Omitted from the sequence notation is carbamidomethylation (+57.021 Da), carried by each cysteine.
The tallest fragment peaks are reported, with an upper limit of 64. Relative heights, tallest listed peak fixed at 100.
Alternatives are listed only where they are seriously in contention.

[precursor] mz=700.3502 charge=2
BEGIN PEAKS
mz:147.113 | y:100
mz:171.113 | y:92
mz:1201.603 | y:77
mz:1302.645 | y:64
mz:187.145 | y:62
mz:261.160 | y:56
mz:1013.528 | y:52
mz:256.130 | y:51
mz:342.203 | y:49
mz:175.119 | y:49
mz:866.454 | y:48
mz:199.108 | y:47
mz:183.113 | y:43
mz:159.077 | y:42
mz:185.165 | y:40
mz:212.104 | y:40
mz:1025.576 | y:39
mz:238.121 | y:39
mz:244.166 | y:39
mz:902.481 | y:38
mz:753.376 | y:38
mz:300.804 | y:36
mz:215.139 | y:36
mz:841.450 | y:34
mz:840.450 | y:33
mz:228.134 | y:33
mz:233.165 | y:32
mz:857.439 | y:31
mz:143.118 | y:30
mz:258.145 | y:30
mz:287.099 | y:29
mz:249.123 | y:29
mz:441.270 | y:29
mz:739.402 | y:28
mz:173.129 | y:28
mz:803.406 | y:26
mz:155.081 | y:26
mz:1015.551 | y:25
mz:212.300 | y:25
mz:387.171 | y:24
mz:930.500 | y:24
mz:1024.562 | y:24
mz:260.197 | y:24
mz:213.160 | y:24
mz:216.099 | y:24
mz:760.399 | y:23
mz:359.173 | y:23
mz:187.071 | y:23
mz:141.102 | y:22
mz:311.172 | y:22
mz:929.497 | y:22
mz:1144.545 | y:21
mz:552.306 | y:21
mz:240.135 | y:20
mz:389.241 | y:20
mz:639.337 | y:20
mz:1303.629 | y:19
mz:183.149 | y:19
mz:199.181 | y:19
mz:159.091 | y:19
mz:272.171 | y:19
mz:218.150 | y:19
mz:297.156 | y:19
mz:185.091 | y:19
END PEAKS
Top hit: PTGMFLNSYLEK
Probability: 0.99
PTMs: none
Molecular formula: C64H98N14O19S
Calculated monoisotopic mass: 1398.6853 Da
Precursor mass error: +0.4 ppm
Explained intensity: 36%
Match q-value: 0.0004
Protein match: L-gulonolactone oxidase (Gulo, P10867)
Residues: 426-437
Protein's organism: Rattus norvegicus
Peptide ends: one end was not made by the enzyme
Order not fixed by the main ion series: L10-E11
Interpreted peaks: y1 147.11, a2 171.11, y10 1201.60, y11 1302.65, y8 1013.53, b3 256.13, y7 866.45, b2 199.11, b3-H2O 238.12, y6 753.38, a3 228.13, y2-H2O 258.15, b4 387.17, a4 359.17, y4 552.31, y3 389.24, y5 639.34

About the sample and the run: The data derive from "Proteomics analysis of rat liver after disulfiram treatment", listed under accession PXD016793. The sample was taken from Rattus norvegicus. Conditions of this sample: strain: Sprague-Dawley; material: liver; treatment: none (standard diet alone); dose: 0 mg/kg body weight; medium: standard diet; time: 12 weeks. The sample was digested using trypsin. The fragmentation method was HCD, and the measurements were made on Q Exactive.